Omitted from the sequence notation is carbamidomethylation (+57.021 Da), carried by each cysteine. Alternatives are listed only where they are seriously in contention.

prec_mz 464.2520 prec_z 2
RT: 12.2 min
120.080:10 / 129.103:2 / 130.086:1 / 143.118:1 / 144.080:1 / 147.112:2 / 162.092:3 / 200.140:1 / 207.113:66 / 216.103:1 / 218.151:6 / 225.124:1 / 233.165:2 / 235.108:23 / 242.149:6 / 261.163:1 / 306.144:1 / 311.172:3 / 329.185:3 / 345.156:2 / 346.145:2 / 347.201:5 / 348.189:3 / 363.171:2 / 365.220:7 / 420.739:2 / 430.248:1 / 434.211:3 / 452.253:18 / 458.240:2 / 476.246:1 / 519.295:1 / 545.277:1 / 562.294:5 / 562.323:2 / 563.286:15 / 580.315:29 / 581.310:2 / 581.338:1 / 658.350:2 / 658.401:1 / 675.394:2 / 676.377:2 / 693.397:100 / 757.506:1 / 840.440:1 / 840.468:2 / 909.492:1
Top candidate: SFLQSFAK (prob. 99%)
Modified residues: none; Molecular formula: C44H66N10O12; Explained intensity: 91%; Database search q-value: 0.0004; Protein's organism: Strongyloides stercoralis; Stretches of unproven order: none
Peak annotations:
m/z 147.112: y1
m/z 218.151: y2
m/z 365.220: y3
m/z 452.253: y4
m/z 580.315: y5
m/z 693.397: y6
m/z 347.201: y6++
m/z 840.468: y7
m/z 420.739: y7++
m/z 235.108: b2
m/z 348.189: b3
m/z 476.246: b4
m/z 563.286: b5
m/z 129.103: y1-H2O
m/z 130.086: y1-NH3
m/z 200.140: y2-H2O
m/z 562.294: y5-H2O
m/z 675.394: y6-H2O
m/z 676.377: y6-NH3
m/z 458.240: b4-H2O
m/z 545.277: b5-H2O
m/z 207.113: a2
m/z 233.165: internal-FL-CO
m/z 242.149: internal-LQ
m/z 261.163: internal-FL
m/z 306.144: internal-SFA
m/z 311.172: internal-LQS-H2O
m/z 329.185: internal-LQS
m/z 120.080: imm(F)

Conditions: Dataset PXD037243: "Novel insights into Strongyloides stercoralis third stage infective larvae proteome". Sampled organism(s): Strongyloides stercoralis. Experimental condition: material: infective third-stage larvae (iL3); time: 3 days agar plate culture; extract: RapiGest SF in TEAB lysate, tryptic digest. The protein sample was treated with trypsin for digestion. The instrument was TripleTOF 5600.